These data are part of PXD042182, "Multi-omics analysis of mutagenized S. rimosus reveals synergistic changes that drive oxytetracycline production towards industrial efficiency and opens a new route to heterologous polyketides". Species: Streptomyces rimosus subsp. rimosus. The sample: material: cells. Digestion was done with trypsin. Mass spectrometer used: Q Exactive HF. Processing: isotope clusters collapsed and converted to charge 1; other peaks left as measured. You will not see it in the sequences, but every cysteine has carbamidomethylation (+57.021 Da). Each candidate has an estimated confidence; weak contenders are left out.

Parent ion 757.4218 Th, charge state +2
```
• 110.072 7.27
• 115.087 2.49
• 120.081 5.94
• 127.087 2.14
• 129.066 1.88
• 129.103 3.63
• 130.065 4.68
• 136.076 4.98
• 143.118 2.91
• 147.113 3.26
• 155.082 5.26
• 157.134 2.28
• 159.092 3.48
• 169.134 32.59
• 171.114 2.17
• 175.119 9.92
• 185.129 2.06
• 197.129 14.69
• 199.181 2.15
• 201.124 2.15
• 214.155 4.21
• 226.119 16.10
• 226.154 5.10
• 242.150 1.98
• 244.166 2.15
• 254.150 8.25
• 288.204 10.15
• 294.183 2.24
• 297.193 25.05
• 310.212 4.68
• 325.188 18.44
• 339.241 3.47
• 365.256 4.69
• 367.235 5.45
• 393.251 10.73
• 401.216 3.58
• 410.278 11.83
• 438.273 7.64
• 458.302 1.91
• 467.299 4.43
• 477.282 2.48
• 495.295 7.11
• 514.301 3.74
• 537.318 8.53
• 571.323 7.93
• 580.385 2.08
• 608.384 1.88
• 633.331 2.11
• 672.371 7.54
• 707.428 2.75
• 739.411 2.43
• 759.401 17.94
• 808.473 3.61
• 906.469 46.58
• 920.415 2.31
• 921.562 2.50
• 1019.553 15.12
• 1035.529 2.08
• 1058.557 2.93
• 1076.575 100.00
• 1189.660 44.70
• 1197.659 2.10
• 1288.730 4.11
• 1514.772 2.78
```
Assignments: y1 (175.119), y2 (288.204), y4 (514.301), y5 (571.323), y6 (672.371), y7 (759.401), y8 (906.469), y9 (1019.553), y10 (1076.575), y11 (1189.660), y12 (1288.730), b2 (129.066), b3 (226.119), b4 (325.188), b5 (438.273), b6 (495.295), b7 (608.384), y10-H2O (1058.557), b6-H2O (477.282), a4 (297.193), a5 (410.278), a6 (467.299), a7 (580.385), int. GP-CO (127.087), int. LG-CO (143.118), int. GP (155.082), int. PV-CO (169.134), int. LG (171.114), int. PV (197.129), int. GPV (254.150), int. PVL (310.212), int. GPVL (367.235), imm(F) (120.081)
Best match: AGPVLGIFSTGPEIR
Probability: 0.99
Not ruled out: nothing close
Intensity explained: 81%; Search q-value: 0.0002; Source protein: Glycerol uptake facilitator protein (glpF1, A0ABY3ZB93); Residues: 138-152; Taxon: Streptomyces rimosus; Precursor neutral mass: 1512.829 Da; Order not fixed by the main ion series: A1-G2, P12-E13